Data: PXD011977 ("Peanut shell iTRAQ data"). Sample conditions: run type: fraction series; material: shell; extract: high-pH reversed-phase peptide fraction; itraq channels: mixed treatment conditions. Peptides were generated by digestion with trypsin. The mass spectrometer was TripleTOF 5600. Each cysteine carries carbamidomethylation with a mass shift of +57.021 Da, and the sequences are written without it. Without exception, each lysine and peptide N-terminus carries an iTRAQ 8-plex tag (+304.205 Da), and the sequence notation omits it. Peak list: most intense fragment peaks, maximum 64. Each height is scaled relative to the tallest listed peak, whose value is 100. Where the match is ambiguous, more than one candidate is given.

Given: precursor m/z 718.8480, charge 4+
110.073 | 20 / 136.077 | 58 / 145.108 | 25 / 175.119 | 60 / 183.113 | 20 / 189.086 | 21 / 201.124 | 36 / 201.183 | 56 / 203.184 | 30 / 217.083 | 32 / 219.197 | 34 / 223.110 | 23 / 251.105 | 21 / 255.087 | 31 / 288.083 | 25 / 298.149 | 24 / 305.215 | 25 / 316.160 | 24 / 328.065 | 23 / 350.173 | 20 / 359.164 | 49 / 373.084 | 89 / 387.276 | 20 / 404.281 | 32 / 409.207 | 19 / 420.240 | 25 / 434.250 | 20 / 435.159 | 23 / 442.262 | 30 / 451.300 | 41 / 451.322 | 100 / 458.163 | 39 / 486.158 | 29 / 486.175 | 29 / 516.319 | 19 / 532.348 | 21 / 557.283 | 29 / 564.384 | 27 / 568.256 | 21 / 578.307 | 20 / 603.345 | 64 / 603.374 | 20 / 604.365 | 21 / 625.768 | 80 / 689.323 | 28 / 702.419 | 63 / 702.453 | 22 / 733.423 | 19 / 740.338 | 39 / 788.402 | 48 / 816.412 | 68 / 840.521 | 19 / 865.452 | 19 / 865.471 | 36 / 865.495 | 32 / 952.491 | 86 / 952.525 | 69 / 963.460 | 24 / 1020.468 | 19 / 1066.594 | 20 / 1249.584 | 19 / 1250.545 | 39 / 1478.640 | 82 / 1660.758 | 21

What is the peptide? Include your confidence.
1. HDCVFGDDLDLSEISYVSEVLR: 99%

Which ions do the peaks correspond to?
175.119 [y1] | 387.276 [y3] | 516.319 [y4] | 603.345 [y5] | 702.419 [y6] | 865.471 [y7] | 952.525 [y8] | 359.164 [b3^2+] | 816.412 [b4] | 963.460 [b5] | 1020.468 [b6] | 568.256 [b7^2+] | 1250.545 [b8] | 625.768 [b8^2+] | 1478.640 [b10] | 1660.758 [b12-H2O] | 689.323 [a3] | 788.402 [a4] | 288.083 [internal GDD] | 350.173 [internal SYV] | 110.073 [immonium H] | 136.077 [immonium Y] | 305.215 [cleaved tag]

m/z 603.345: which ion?
The peak at m/z 603.345 is y5: the last 5 residues (SEVLR), charge 1+.

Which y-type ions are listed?
y1, y3, y4, y5, y6, y7 and y8.

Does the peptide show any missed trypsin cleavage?
None.

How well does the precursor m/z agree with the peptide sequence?
The mass error is -9.5 ppm, as the calculated m/z is 718.8549.